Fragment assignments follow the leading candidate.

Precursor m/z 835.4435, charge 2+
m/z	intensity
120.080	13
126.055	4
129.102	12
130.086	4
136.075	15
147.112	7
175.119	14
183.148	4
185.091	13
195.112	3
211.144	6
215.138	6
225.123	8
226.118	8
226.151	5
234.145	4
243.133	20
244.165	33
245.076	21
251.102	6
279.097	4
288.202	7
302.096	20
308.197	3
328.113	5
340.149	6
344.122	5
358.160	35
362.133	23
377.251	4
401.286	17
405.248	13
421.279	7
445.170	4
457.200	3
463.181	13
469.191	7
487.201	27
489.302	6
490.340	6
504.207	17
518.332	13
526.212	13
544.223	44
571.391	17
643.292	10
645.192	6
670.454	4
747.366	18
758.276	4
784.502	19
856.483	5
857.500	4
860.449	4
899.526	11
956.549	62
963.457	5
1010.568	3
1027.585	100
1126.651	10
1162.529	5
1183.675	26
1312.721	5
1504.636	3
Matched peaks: 175.12 (y(1) +R), 288.20 (y(2) +L), 401.29 (y(3) +L), 571.39 (y(5) +GI), 670.45 (y(6) +V), 784.50 (y(7) +N), 899.53 (y(8) +D), 956.55 (y(9) +G), 1027.59 (y(10) +A), 1126.65 (y(11) +V), 1183.68 (y(12) +G), 1312.72 (y(13) +E), 243.13 (b(2) +[Formyl]-TL), 358.16 (b(3) +D), 487.20 (b(4) +E), 544.22 (b(5) +G), 643.29 (b(6) +V), 1010.57 (y(10)-NH3), 225.12 (b(2)-H2O), 340.15 (b(3)-H2O), 469.19 (b(4)-H2O), 526.21 (b(5)-H2O), 215.14 (a(2)), 245.08 (int. DE), 302.10 (int. DEG)
Match: [Formyl]-TLDEGVAGDNVGILLR (80%); else T[Formyl]LDEGVAGDNVGILLR (10%)
The site of the modification is ambiguous.

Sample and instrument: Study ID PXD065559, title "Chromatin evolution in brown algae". The peptides result from digestion with trypsin. Peptide fragmentation: HCD.